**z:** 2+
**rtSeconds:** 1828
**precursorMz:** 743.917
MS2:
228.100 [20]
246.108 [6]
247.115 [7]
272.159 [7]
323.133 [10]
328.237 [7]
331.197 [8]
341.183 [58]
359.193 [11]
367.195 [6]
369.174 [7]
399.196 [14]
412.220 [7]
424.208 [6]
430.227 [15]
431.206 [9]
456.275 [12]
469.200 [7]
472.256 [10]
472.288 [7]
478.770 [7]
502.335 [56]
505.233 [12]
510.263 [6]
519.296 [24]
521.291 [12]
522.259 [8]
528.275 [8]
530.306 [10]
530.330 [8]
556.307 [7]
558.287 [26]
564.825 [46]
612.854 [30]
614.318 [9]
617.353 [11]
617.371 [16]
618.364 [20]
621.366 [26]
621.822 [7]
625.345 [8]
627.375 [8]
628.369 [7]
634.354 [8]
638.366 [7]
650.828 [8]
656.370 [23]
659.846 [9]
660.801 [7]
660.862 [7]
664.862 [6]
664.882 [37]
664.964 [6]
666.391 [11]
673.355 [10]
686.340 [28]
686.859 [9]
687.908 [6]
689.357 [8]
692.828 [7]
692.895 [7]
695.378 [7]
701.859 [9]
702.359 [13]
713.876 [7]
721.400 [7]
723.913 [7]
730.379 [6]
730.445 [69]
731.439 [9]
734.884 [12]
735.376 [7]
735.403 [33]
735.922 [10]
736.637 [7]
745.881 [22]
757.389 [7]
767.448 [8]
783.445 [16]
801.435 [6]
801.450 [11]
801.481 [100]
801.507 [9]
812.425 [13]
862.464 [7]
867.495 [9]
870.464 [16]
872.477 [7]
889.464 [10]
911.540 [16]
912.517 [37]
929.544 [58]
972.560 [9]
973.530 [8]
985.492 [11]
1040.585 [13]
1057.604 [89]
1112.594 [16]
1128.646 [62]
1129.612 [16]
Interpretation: SASIAQQAIDK[+57.0215]GIK
Conf.: moderate
Peak identities: y4 502.335, y5 +D 617.353, y6 +I 730.445, y7 +A 801.481, y8 +Q 929.544, y9 +Q 1057.604, y10 +A 1128.646, y10++ 564.825, y11++ +I 621.366, y12++ +S 664.882, b3 +SAS 246.108, b4 +I 359.193, b5 +A 430.227, b6 +Q 558.287, b7 +Q 686.340, b8 +A 757.389, b9 +I 870.464, b10 +D 985.492, b12++ +K[+57.0215]G 614.318, y8-H2O 911.540, y8-NH3 912.517, y8-H2O++ 456.275, y9-NH3 1040.585, y10-NH3++ 556.307, y11-NH3++ 612.854, y12-NH3++ 656.370, b3-H2O 228.100, b4-H2O 341.183, b5-H2O 412.220, a4 331.197, parent-NH3++ 735.403, internal ASI 272.159, internal AQQA 399.196

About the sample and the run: Sample origin: Adineta vaga. Experimental condition: material: whole animal soluble protein extract. The protein sample was treated with trypsin for digestion. The peptides were measured on timsTOF Pro.